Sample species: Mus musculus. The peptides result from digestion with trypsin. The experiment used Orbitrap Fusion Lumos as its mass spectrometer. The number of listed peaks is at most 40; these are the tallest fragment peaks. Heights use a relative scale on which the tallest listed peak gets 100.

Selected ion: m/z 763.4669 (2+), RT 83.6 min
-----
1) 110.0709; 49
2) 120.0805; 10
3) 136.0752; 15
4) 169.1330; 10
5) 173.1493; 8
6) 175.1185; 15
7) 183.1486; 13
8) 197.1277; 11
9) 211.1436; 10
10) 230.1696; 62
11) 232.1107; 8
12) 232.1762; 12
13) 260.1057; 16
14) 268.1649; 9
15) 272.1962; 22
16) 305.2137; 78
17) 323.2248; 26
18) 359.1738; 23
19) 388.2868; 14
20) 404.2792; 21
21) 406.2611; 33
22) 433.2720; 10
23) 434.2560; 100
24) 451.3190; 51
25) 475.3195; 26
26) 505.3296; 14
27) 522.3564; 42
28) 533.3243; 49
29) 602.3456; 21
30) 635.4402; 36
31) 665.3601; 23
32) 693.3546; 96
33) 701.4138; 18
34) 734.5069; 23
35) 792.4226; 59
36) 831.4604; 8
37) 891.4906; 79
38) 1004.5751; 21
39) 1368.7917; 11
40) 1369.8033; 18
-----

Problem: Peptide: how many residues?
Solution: Number of residues: 8.

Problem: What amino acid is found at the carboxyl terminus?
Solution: Lysine (K).

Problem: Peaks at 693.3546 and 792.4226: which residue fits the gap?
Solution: Taking the difference yields 99.0680, in agreement with valine (V), residue mass 99.0684.

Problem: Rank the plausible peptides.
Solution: [TMTpro]-EVC[Carbamidomethyl]VVLAK[TMTpro]
Match confidence: 99%

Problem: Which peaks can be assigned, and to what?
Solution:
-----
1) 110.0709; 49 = n/a
2) 120.0805; 10 = n/a
3) 136.0752; 15 = n/a
4) 169.1330; 10 = n/a
5) 173.1493; 8 = n/a
6) 175.1185; 15 = n/a
7) 183.1486; 13 = n/a
8) 197.1277; 11 = n/a
9) 211.1436; 10 = n/a
10) 230.1696; 62 = n/a
11) 232.1107; 8 = int. VC[Carbamidomethyl]-CO
12) 232.1762; 12 = n/a
13) 260.1057; 16 = int. VC[Carbamidomethyl]
14) 268.1649; 9 = n/a
15) 272.1962; 22 = n/a
16) 305.2137; 78 = whole tag
17) 323.2248; 26 = n/a
18) 359.1738; 23 = int. VC[Carbamidomethyl]V
19) 388.2868; 14 = n/a
20) 404.2792; 21 = n/a
21) 406.2611; 33 = a1
22) 433.2720; 10 = n/a
23) 434.2560; 100 = b1
24) 451.3190; 51 = y1
25) 475.3195; 26 = n/a
26) 505.3296; 14 = a2
27) 522.3564; 42 = y2
28) 533.3243; 49 = b2
29) 602.3456; 21 = n/a
30) 635.4402; 36 = y3
31) 665.3601; 23 = a3
32) 693.3546; 96 = b3
33) 701.4138; 18 = n/a
34) 734.5069; 23 = y4
35) 792.4226; 59 = b4
36) 831.4604; 8 = n/a
37) 891.4906; 79 = b5
38) 1004.5751; 21 = b6
39) 1368.7917; 11 = n/a
40) 1369.8033; 18 = n/a
-----

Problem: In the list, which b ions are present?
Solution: b1, b2, b3, b4, b5 and b6.

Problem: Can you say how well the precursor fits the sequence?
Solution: The error is -0.2 ppm, given a calculated m/z of 763.4670.

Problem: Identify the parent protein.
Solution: Charged multivesicular body protein 3 (Chmp3, Q9CQ10), residues 58 to 65.

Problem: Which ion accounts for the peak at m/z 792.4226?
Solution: mz=792.4226; ion=b4; description=the first 4 residues (EVCV), charge 1+